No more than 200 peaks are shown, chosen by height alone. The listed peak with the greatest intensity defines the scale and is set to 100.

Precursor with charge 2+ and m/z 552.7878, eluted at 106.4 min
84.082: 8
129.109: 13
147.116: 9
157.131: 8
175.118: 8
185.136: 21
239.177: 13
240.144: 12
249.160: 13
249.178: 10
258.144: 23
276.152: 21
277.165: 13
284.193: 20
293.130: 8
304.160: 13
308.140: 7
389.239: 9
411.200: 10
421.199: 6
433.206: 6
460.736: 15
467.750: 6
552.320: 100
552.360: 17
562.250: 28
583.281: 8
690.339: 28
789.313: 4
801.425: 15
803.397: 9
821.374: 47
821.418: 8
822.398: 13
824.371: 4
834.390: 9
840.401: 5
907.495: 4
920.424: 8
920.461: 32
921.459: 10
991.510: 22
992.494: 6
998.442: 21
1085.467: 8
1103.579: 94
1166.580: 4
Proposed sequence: LAVMKEEER (99%)
Modified residues: none
Error: -3.1 ppm
Matched intensity: 35%
Cleavages seen: 8 of 8
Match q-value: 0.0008
Stretches of unproven order: none
Marked peaks:
84.082	K-NH3 immonium
157.131	a2
175.118	y1
284.193	b3
304.160	y2
411.200	y6^2
433.206	y3
460.736	y7^2
562.250	y4
690.339	y5
801.425	b7
821.374	y6
920.461	y7
921.459	y7+i
991.510	y8

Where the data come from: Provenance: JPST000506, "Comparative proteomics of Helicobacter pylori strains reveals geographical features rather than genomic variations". Experimental condition: organism: Helicobacter pylori. Peptides were produced with trypsin as the protease.